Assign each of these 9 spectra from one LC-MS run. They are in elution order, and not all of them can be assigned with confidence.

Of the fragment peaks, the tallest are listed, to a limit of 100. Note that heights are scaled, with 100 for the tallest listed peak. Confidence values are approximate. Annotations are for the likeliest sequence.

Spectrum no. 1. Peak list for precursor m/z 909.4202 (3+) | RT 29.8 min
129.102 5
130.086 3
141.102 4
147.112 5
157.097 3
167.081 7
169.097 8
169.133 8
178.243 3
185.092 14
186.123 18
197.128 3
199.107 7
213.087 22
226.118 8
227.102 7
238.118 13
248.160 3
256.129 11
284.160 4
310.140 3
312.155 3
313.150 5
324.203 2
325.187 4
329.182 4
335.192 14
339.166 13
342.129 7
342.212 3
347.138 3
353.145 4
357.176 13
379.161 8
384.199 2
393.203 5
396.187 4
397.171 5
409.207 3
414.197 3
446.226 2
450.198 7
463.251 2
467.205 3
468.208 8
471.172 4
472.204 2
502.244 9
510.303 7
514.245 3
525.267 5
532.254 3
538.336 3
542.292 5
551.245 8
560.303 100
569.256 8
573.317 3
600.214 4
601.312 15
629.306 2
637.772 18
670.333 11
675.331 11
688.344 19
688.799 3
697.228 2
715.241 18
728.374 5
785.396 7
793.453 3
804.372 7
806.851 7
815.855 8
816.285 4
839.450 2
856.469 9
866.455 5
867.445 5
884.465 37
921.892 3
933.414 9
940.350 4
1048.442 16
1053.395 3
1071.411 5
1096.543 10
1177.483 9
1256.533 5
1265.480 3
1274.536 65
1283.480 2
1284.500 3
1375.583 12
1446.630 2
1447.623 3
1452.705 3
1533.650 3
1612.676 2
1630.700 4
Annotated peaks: 129.102: a2, 130.086: y1-NH3, 147.112: y1, 157.097: b2, 167.081: internal SP-H2O, 169.133: internal PV-CO, 185.092: internal SP, 197.128: internal PV, 199.107: internal TP, 213.087: internal PD, 226.118: internal PQ, 227.102: internal PE, 238.118: internal PSA-H2O, 248.160: y2, 256.129: internal PSA, 284.160: internal VSP, 310.140: internal PDP, 312.155: internal VPD, 313.150: internal PQS, 324.203: b3-H2O, 325.187: b3-NH3, 335.192: y3, 342.129: internal PED, 342.212: b3, 347.138: internal C[Carbamidomethyl]VS, 357.176: internal PSAT, 384.199: b7-H2O²⁺, 393.203: b7²⁺, 397.171: internal PDPS, 409.207: internal PVPD, 414.197: internal PQST, 446.226: y4-NH3, 463.251: y4, 468.208: internal PDPSA, 471.172: internal PEDE, 502.244: b4, 532.254: internal K[Carbamidomethyl]C[Carbamidomethyl]VS, 542.292: y5-H2O, 560.303: y5, 569.256: internal PDPSAT, 573.317: a5, 600.214: internal PEDEE, 601.312: b5, 637.772: y11²⁺, 670.333: b6-H2O, 675.331: y6, 688.344: b6, 715.241: internal PEDEED, 785.396: b7, 804.372: y7, 806.851: y15-H2O²⁺, 815.855: y15²⁺, 856.469: a8, 866.455: b8-H2O, 867.445: b8-NH3, 884.465: b8, 921.892: y17²⁺, 933.414: y8, 1048.442: y9, 1096.543: b10, 1177.483: y10, 1256.533: y11-H2O, 1274.536: y11, 1375.583: y12, 1446.630: y13, 1447.623: y13+i, 1452.705: b14, 1533.650: y14, 1630.700: y15
Ranked matches:
* GVK[Carbamidomethyl]C[Carbamidomethyl]VSPVPDPSATPEDEEDPQSTK (prob. 80%)
* [Carbamidomethyl]-GVKC[Carbamidomethyl]VSPVPDPSATPEDEEDPQSTK (prob. 10%)
Positional isomers that this scan does not fully resolve.

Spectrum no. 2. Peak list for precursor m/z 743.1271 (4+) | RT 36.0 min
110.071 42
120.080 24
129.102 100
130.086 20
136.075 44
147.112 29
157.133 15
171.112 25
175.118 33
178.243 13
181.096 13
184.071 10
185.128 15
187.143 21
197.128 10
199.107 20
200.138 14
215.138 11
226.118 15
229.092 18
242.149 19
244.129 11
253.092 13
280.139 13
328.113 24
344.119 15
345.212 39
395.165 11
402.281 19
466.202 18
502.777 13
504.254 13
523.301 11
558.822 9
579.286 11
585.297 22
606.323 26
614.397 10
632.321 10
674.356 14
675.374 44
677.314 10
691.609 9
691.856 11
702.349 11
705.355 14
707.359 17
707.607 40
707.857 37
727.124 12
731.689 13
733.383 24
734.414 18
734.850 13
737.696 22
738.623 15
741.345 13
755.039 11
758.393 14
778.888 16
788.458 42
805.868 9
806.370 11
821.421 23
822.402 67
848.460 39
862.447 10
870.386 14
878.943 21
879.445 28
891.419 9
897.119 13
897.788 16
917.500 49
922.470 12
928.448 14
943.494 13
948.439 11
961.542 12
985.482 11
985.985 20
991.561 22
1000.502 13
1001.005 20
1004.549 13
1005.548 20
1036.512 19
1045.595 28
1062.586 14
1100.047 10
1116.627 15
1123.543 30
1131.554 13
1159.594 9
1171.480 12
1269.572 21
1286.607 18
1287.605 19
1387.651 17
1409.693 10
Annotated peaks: 110.071: H immonium, 175.118: y1, 280.139: b3, 395.165: b4, 402.281: y3, 466.202: b5, 523.301: y9²⁺, 558.822: y10²⁺, 579.286: b6, 675.374: y6, 677.314: b12²⁺, 707.359: y24⁴⁺, 707.607: y24⁴⁺+i, 707.857: y24⁴⁺+2i, 738.623: parent-NH3⁴⁺, 741.345: b13²⁺, 788.458: y7, 805.868: b14²⁺, 806.370: b14²⁺+i, 870.386: b15²⁺, 897.119: y23³⁺, 917.500: y8, 1000.502: y17-H2O²⁺, 1001.005: y17-NH3²⁺, 1045.595: y9, 1116.627: y10, 1131.554: y19²⁺
Ranked matches:
* AAHDAIKPM[Oxidation]C[Carbamidomethyl]EIQEELAKELGTDVKR picked at isotope +1 (prob. 95%)
* AAHDAIKP[Oxidation]MC[Carbamidomethyl]EIQEELAKELGTDVKR picked at isotope +1 (prob. 5%)
Positional isomers that this scan does not fully resolve.
Modifications: oxidation on M9 and carbamidomethylation on C10; Backbone bonds with an ion: 17 of 25; Protein match: Polyribonucleotide nucleotidyltransferase (pnp, A0A2G9IGZ6); Order not fixed by the main ion series: P8-I12, G21-D23, V24-K25

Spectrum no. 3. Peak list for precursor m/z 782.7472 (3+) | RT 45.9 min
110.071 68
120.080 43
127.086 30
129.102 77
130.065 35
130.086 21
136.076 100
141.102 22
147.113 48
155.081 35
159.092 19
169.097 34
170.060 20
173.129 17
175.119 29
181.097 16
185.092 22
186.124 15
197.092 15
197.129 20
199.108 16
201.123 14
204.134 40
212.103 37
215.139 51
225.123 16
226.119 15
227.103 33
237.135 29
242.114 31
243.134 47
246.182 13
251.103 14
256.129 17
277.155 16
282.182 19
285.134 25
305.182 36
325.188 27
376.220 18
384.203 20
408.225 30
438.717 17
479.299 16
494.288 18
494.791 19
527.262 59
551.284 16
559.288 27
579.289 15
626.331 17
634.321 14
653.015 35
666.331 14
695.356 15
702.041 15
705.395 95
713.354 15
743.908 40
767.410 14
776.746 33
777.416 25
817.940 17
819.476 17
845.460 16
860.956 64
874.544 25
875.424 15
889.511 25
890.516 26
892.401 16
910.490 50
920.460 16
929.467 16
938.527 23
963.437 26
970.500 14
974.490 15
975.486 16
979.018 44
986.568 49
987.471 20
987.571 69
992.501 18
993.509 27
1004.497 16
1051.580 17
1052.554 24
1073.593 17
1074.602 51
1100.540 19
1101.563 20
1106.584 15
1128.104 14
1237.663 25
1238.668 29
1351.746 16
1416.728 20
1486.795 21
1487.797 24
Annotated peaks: 110.071: H immonium, 120.080: F immonium, 129.102: y1-H2O, 130.086: y1-NH3, 136.076: Y immonium, 147.113: y1, 186.124: y2-H2O, 204.134: y2, 215.139: a2, 225.123: b2-H2O, 243.134: b2, 305.182: y3, 376.220: y4, 384.203: internal FHV, 527.262: b4, 626.331: b5, 653.015: y18³⁺, 695.356: b6-H2O, 702.041: y19³⁺, 743.908: y14²⁺, 776.746: parent-H2O³⁺, 860.956: y16²⁺, 910.490: y17²⁺, 920.460: b16-H2O²⁺, 929.467: b16²⁺, 970.500: y18-NH3²⁺, 979.018: y18²⁺, 1052.554: y19²⁺, 1486.795: y14, 1487.797: y14+i
Ranked matches:
* [Acetyl]-SLFHVSFPYADRPVAQIATGK (prob. 90%)
Modifications: acetylation on the N-terminus; Backbone bonds with an ion: 10 of 20; Order not fixed by the main ion series: S1-L2, S6-F7, P8-Q16

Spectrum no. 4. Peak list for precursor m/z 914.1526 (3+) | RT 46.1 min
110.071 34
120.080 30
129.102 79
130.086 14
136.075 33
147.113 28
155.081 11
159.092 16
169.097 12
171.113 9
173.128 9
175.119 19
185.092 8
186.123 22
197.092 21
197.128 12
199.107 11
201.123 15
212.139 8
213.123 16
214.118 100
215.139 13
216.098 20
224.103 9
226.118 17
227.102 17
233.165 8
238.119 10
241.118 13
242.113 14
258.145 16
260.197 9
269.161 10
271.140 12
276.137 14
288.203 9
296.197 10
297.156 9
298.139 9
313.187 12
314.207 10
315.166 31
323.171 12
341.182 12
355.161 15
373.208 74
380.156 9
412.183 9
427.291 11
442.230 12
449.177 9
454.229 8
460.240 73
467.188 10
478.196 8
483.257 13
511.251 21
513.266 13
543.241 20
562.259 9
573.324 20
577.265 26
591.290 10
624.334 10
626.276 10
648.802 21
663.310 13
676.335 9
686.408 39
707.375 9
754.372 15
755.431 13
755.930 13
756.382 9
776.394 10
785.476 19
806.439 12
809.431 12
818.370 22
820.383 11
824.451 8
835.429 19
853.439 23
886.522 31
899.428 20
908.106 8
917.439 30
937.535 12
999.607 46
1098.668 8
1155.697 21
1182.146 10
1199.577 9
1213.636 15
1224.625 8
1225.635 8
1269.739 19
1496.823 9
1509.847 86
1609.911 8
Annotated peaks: 129.102: y1-H2O, 130.086: y1-NH3, 147.113: y1, 155.081: internal PG, 171.113: internal TP-CO, 173.128: internal TV-CO, 185.092: internal SP, 186.123: a2, 197.092: b2-NH3, 197.128: internal VP, 199.107: internal TP, 201.123: internal TV, 213.123: internal PE[Methyl]-CO, 214.118: b2, 215.139: internal LT, 216.098: internal NT, 224.103: internal PGS-H2O, 227.102: internal PE, 241.118: internal PE[Methyl], 242.113: internal PGS, 258.145: y2-H2O, 271.140: internal NGV, 276.137: internal M[Oxidation]K, 296.197: internal VLT-H2O, 297.156: b3-H2O, 298.139: b3-NH3, 314.207: internal VLT, 315.166: b3, 341.182: internal PGSV, 355.161: internal PE[Methyl]N, 373.208: y3, 412.183: internal PE[Methyl]NG, 427.291: internal LTVL, 442.230: y4-H2O, 454.229: internal VPE[Methyl]N, 460.240: y4, 478.196: internal SDM[Oxidation]K, 511.251: internal PE[Methyl]NGV, 543.241: internal PGSVSD, 573.324: y5, 624.334: internal PE[Methyl]NGVL, 686.408: y6, 755.431: y14²⁺, 755.930: y14²⁺+i, 785.476: y7, 809.431: y23³⁺, 886.522: y8, 999.607: y9, 1098.668: y10, 1155.697: y11, 1213.636: y23²⁺, 1269.739: y12, 1509.847: y14
Ranked matches:
* VNTPGSVSDM[Oxidation]KVPE[Methyl]NGVLTVLISPEK (prob. 45%)
* VNTP[Oxidation]GSVSDMKVPE[Methyl]NGVLTVLISPEK (prob. 45%)
Positional isomers that this scan does not fully resolve.

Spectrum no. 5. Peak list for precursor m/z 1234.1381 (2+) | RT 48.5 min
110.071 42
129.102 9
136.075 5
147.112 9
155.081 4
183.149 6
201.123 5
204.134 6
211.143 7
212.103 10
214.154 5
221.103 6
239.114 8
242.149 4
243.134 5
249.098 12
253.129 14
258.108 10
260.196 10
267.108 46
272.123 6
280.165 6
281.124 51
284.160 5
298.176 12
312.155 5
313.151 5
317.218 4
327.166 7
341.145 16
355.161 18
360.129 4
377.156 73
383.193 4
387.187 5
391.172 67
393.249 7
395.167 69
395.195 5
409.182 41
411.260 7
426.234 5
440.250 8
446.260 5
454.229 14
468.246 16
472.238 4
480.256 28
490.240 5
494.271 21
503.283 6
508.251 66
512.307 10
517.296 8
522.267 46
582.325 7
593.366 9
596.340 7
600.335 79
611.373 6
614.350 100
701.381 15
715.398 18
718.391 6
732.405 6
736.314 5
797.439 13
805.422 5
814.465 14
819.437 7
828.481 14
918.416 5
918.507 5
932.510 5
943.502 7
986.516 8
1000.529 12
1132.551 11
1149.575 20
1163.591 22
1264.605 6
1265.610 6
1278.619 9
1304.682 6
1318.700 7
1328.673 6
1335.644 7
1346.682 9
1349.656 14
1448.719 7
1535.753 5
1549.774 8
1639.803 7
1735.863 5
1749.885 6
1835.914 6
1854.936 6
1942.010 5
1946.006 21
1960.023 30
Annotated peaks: 110.071: H immonium, 129.102: y1-H2O, 136.075: Y immonium, 147.112: y1, 155.081: internal PG, 183.149: internal IP-CO, 201.123: internal LS, 211.143: internal IP, 212.103: internal PGG, 214.154: internal QI-CO, 239.114: a2, 242.149: internal QI, 249.098: b2-H2O, 258.108: internal EQ, 260.196: y2, 267.108: b2, 280.165: internal PLS-H2O, 298.176: internal PLS, 313.151: internal TPGG, 355.161: internal PGGE[Methyl], 377.156: b3-H2O, 387.187: internal TVAD, 395.167: b3, 411.260: internal IPLS, 468.246: internal EQIP, 480.256: a4, 490.240: b4-H2O, 508.251: b4, 512.307: internal PLSLT, 517.296: y5, 596.340: y6-H2O, 611.373: internal PLSLTV, 614.350: y6, 715.398: y7, 718.391: b6, 805.422: b7, 828.481: y8, 918.507: b8, 943.502: y9, 1000.529: y10, 1163.591: y11, 1278.619: y12, 1304.682: b12, 1349.656: y13, 1448.719: y14, 1549.774: y15, 1639.803: b15, 1735.863: b16-NH3, 1749.885: y17, 1835.914: b17-H2O, 1942.010: y19-H2O, 1960.023: y19
Ranked matches:
* HEQIPLSLTVADYGDLTPGGE[Methyl]LK (prob. 55%)

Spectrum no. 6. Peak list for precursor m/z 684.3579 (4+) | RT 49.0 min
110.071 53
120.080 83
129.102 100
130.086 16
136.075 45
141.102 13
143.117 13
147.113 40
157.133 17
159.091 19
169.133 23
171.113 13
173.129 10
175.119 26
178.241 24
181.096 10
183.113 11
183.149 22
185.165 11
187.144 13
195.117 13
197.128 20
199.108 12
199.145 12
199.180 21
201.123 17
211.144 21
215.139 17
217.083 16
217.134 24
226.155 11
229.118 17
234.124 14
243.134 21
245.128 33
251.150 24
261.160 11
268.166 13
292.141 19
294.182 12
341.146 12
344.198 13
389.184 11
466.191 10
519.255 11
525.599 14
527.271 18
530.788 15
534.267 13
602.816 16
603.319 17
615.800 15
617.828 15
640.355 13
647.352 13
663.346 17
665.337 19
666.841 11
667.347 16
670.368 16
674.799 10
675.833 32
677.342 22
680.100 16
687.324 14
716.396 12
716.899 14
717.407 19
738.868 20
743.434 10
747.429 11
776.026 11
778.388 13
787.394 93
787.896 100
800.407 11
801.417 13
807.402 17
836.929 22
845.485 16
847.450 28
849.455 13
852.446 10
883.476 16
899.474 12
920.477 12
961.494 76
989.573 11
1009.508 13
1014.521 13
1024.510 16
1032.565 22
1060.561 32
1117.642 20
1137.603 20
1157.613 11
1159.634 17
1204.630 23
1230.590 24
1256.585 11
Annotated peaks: 110.071: H immonium, 120.080: F immonium, 175.119: y1, 201.123: b3²⁺, 344.198: internal VPF, 527.271: y4, 530.788: b9²⁺, 615.800: y10²⁺, 640.355: y5, 665.337: y11²⁺, 677.342: b5, 738.868: y12²⁺, 778.388: y13-H2O²⁺, 787.394: y13²⁺, 787.896: y13²⁺+i, 836.929: y14²⁺, 847.450: b7, 883.476: y7, 961.494: b8, 1014.521: y8, 1032.565: a9, 1060.561: b9, 1159.634: b10, 1230.590: y10
Ranked matches:
* RLMEFLGNVVPFVSEMDKIHNTR picked at isotope +2 (prob. 99%)
Modifications: none; Backbone bonds with an ion: 14 of 22; Order not fixed by the main ion series: R1-M3, E4-F5, L6-G7, S14-E15, D17-K18, H20-T22

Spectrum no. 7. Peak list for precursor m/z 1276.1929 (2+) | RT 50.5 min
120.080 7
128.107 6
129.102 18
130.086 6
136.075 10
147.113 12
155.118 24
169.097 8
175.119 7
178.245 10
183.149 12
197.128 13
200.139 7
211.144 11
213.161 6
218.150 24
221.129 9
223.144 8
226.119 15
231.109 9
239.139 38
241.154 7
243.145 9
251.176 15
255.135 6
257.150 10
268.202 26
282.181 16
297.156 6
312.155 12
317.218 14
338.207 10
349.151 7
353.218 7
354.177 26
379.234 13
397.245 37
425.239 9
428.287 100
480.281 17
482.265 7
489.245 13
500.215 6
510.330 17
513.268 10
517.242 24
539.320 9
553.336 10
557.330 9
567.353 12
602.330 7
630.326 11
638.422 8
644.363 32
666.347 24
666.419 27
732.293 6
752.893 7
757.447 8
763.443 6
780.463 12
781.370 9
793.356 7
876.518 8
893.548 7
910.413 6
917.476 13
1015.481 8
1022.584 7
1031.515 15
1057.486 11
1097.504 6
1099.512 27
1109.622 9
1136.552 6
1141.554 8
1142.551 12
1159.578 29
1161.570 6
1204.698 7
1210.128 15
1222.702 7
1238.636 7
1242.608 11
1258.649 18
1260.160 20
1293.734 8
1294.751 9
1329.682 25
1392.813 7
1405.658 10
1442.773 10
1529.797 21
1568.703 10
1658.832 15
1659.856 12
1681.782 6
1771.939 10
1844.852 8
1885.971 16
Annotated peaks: 129.102: y1-H2O, 130.086: y1-NH3, 147.113: y1, 183.149: internal PL-CO, 200.139: y2-H2O, 211.144: internal PL, 218.150: y2, 251.176: b2-NH3, 268.202: b2, 282.181: internal PLA, 379.234: b3-H2O, 397.245: b3, 428.287: y4, 510.330: b4, 539.320: y5-H2O, 557.330: y5, 567.353: b5, 638.422: a6, 644.363: y6, 666.419: b6, 757.447: y7, 763.443: b7-NH3, 780.463: b7, 876.518: b8-NH3, 893.548: b8, 917.476: y8, 1022.584: b9, 1031.515: y9, 1109.622: b10, 1142.551: y10-NH3, 1159.578: y10, 1204.698: b11-H2O, 1222.702: b11, 1258.649: y11, 1293.734: b12, 1329.682: y12, 1392.813: b13, 1442.773: y13, 1529.797: y14, 1658.832: y15, 1771.939: y16, 1885.971: y17
Ranked matches:
* [Delta:H(2)C(2)]-IKEIGVNLESLAVQNC[Carbamidomethyl]ISEPLAK (prob. 90%)
Modifications: an acetaldehyde adduct on the N-terminus and carbamidomethylation on C16; Backbone bonds with an ion: 20 of 22; Order not fixed by the main ion series: I1-K2, P20-L21

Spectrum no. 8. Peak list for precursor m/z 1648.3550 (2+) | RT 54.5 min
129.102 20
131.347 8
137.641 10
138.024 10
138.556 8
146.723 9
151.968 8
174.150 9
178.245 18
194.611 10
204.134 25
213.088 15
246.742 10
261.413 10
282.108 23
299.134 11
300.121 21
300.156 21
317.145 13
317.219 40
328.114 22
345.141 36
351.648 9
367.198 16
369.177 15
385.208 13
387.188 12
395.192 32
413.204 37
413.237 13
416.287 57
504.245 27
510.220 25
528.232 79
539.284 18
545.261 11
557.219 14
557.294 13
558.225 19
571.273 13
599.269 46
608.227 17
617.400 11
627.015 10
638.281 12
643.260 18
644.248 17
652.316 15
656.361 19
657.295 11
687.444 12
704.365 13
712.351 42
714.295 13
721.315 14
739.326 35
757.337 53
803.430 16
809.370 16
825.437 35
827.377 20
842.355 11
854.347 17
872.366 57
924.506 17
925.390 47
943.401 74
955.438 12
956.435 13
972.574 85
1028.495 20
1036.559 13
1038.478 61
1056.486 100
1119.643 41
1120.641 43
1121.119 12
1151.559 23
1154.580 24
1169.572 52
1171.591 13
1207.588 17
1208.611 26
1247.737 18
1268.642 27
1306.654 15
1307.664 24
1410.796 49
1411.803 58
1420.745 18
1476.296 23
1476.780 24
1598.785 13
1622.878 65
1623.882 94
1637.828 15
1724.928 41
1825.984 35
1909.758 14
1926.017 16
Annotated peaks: 129.102: y1-H2O, 204.134: y2, 213.088: internal DP, 282.108: internal PDS-H2O, 300.121: internal PDS, 300.156: internal IDA, 317.145: a4, 317.219: y3, 328.114: internal DPD, 345.141: b4, 387.188: internal SIDA, 413.204: internal PDSI, 413.237: internal IDAL, 416.287: y4, 504.245: internal PDYK, 528.232: internal PDSID, 557.219: b6, 557.294: internal PSTASI, 558.225: b6+i, 599.269: internal PDSIDA, 644.248: b7, 687.444: y7, 739.326: b8-H2O, 757.337: b8, 854.347: b9-H2O, 872.366: b9, 925.390: b10-H2O, 943.401: b10, 972.574: y10, 1028.495: a11, 1038.478: b11-H2O, 1056.486: b11, 1119.643: y11, 1120.641: y11+i, 1151.559: b12-H2O, 1169.572: b12, 1247.737: y12, 1268.642: b13, 1410.796: y13, 1411.803: y13+i, 1622.878: y15, 1623.882: y15+i, 1926.017: y18
Ranked matches:
* TGADPDSIDALIVTTTTPDYKFPSTASIVIGK picked at isotope +1 (prob. 99%)
Modifications: none; Backbone bonds with an ion: 19 of 31; Protein match: Beta-ketoacyl-[acyl-carrier-protein] synthase III (fabH, A0A2A6EH02); Order not fixed by the main ion series: T1-D4, P5-D6, P18-D19, P23-T25, A26-I28, G31-K32

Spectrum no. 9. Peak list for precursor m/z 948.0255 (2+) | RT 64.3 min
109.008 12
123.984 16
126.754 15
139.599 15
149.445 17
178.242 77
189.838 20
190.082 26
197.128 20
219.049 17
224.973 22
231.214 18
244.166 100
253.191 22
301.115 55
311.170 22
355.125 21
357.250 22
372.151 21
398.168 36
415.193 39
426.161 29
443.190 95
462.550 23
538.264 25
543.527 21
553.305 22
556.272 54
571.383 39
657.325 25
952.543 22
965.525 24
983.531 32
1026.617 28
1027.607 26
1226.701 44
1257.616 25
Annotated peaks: 244.166: y2, 301.115: b3, 355.125: b4-NH3, 357.250: y3, 372.151: b4, 415.193: a5, 426.161: b5-NH3, 443.190: b5, 538.264: b6-H2O, 556.272: b6, 571.383: y5, 1026.617: y10, 1226.701: y12
Ranked matches:
* N[Deamidated]GQAALIEAGEVAVTIIPK (prob. 70%)
* NGQ[Deamidated]AALIEAGEVAVTIIPK (prob. 20%)
Positional isomers that this scan does not fully resolve.

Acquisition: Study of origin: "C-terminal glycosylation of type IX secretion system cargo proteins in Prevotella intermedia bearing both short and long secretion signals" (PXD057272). Material from Prevotella intermedia ATCC 25611 = DSM 20706 was analysed. The peptides result from digestion with trypsin. Recorded on Orbitrap Fusion Lumos.